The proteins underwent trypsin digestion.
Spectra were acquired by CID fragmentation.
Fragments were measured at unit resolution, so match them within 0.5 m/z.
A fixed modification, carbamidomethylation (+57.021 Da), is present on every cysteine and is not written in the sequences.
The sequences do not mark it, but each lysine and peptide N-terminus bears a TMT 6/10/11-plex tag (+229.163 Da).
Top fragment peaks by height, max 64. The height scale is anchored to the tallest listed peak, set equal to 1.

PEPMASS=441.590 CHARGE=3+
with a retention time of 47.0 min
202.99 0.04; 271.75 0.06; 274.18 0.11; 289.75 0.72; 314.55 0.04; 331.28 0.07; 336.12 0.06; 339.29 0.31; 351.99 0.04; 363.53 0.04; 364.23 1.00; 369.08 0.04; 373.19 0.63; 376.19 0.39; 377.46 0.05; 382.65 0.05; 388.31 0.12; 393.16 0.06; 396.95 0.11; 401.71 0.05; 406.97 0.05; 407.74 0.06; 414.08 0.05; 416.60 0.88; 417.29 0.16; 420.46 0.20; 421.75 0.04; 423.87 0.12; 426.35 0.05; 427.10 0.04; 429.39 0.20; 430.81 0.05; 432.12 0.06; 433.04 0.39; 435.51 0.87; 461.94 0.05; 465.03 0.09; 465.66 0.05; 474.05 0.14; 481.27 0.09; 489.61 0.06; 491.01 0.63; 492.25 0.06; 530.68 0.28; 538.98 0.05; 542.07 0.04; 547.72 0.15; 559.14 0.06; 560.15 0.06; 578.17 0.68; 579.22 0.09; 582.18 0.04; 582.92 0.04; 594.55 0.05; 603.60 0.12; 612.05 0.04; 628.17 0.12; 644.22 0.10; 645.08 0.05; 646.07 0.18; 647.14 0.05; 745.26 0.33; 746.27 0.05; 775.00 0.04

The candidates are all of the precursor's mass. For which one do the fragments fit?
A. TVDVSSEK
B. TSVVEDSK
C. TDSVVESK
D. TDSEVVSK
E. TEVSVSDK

The answer is E. Matched b and y ion counts: 3 for A, 5 for B, 2 for C, 2 for D and 11 for E.

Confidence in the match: firm
Annotation: 289.75 -> y3++ | 339.29 -> y4++ | 364.23 -> b5-H2O++ | 373.19 -> b5++ | 376.19 -> y1 | 382.65 -> y5++ | 416.60 -> b6++ | 435.51 -> precursor-H2O+++ | 465.03 -> b7-H2O++ | 474.05 -> b7++ or y2-NH3 | 491.01 -> y2 | 559.14 -> b3 | 560.15 -> y3-H2O | 578.17 -> y3 | 579.22 -> y3 iso1 | 628.17 -> b4-H2O | 646.07 -> b4 | 647.14 -> b4 iso1 | 745.26 -> b5 | 746.27 -> b5 iso1